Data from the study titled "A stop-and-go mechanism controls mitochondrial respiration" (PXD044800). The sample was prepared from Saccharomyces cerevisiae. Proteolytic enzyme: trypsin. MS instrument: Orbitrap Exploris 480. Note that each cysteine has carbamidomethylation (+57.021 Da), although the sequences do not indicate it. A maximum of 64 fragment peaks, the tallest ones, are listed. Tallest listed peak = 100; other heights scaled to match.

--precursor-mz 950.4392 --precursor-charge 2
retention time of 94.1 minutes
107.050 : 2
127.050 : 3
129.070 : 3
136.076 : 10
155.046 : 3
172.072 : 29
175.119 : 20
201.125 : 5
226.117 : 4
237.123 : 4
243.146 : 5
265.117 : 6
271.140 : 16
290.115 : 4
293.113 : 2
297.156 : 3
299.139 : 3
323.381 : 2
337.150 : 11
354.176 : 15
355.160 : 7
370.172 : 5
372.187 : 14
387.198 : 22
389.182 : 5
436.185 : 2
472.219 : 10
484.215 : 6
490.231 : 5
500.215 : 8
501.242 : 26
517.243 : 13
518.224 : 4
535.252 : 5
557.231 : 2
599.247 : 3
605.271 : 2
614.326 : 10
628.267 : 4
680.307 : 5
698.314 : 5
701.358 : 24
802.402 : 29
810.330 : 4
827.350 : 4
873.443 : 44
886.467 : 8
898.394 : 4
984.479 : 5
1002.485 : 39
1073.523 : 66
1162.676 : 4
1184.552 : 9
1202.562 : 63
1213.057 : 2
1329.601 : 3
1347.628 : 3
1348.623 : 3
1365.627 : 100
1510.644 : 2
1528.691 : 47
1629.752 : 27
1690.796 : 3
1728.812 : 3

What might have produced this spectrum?
GNVTYYEAEATSINPDR (confident)

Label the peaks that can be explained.
mz,ion
136.076,immonium Y
155.046,b(2)-NH3
172.072,b(2)
175.119,y(1)
201.125,internal VT
237.123,internal TY-CO
243.146,a(3)
265.117,internal TY
271.140,b(3)
293.113,internal YE
354.176,b(4)-H2O
355.160,b(4)-NH3
370.172,y(3)-NH3
372.187,b(4)
387.198,y(3)
484.215,y(4)-NH3
501.242,y(4)
517.243,b(5)-H2O
518.224,b(5)-NH3
535.252,b(5)
614.326,y(5)
680.307,b(6)-H2O
698.314,b(6)
701.358,y(6)
802.402,y(7)
810.330,b(7)-NH3
827.350,b(7)
873.443,y(8)
898.394,b(8)
984.479,y(9)-H2O
1002.485,y(9)
1073.523,y(10)
1184.552,y(11)-H2O
1202.562,y(11)
1347.628,y(12)-H2O
1348.623,y(12)-H2O 13C
1365.627,y(12)
1528.691,y(13)
1629.752,y(14)
1728.812,y(15)

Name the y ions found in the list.
y1, y3, y4, y5, y6, y7, y8, y9, y10, y11, y12, y13, y14 and y15.

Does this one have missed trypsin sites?
There are none.